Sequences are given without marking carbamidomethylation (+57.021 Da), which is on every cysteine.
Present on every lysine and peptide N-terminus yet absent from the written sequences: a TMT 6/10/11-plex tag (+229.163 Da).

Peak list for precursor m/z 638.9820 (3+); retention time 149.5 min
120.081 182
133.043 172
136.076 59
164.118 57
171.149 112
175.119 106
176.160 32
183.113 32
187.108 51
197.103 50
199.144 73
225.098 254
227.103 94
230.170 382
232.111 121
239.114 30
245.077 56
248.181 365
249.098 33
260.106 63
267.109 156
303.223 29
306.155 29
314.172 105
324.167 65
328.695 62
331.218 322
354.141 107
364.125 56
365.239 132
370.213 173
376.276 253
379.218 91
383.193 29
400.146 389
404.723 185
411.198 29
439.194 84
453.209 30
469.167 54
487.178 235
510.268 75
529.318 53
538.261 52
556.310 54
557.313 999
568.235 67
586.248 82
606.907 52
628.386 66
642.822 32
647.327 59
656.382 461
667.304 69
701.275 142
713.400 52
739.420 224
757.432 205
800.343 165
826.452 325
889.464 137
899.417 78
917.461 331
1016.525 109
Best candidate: TPEVTCVVVDVSHED
Probability correct: 99%
Modifications: only the fixed ones | Theoretical neutral mass: 1913.9243 Da | Explained intensity: 70% | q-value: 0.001 | Observed mass: 1913.924 Da
Fragment matches:
120.081 182 ?
133.043 172 C(cam) immonium
136.076 59 ?
164.118 57 ?
171.149 112 int(VV-CO)
175.119 106 ?
176.160 32 ?
183.113 32 ?
187.108 51 int(VS)
197.103 50 int(SH-CO)
199.144 73 int(VV)
225.098 254 int(SH)
227.103 94 int(PE)
230.170 382 tag ion
232.111 121 int(CV-CO)
239.114 30 int(HE-CO)
245.077 56 y2-H2O
248.181 365 ?
249.098 33 int(HE-H2O)
260.106 63 int(CV)
267.109 156 int(HE)
303.223 29 a1
306.155 29 int(VSH-H2O)
314.172 105 int(VVD)
324.167 65 int(VSH)
328.695 62 ?
331.218 322 b1
354.141 107 int(SHE)
364.125 56 ?
365.239 132 ?
370.213 173 ?
376.276 253 ?
379.218 91 ?
383.193 29 ?
400.146 389 y3
404.723 185 ?
411.198 29 ?
439.194 84 int(DVSH)
453.209 30 int(VSHE)
469.167 54 y4-H2O
487.178 235 y4
510.268 75 ?
529.318 53 a3
538.261 52 ?
556.310 54 ?
557.313 999 b3
568.235 67 y5-H2O
586.248 82 y5
606.907 52 ?
628.386 66 a4
642.822 32 ?
647.327 59 ?
656.382 461 b4
667.304 69 ?
701.275 142 y6
713.400 52 ?
739.420 224 b5-H2O
757.432 205 b5
800.343 165 y7
826.452 325 ?
889.464 137 a6
899.417 78 y8
917.461 331 b6
1016.525 109 b7

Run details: Sampled organism(s): Homo sapiens. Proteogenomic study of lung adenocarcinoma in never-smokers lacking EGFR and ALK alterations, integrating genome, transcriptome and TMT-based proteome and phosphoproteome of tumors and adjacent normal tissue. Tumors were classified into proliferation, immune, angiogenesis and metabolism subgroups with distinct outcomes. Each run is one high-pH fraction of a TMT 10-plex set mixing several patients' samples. Sample conditions: material: lung tissue; clinical group: never-smoker lung adenocarcinoma without EGFR or ALK alteration; extract: tryptic peptides, high-pH reversed-phase fraction, global proteome; fraction: 12. The sample was digested using trypsin. The peptide ions were fragmented by HCD; the mass spectrometer was Q Exactive.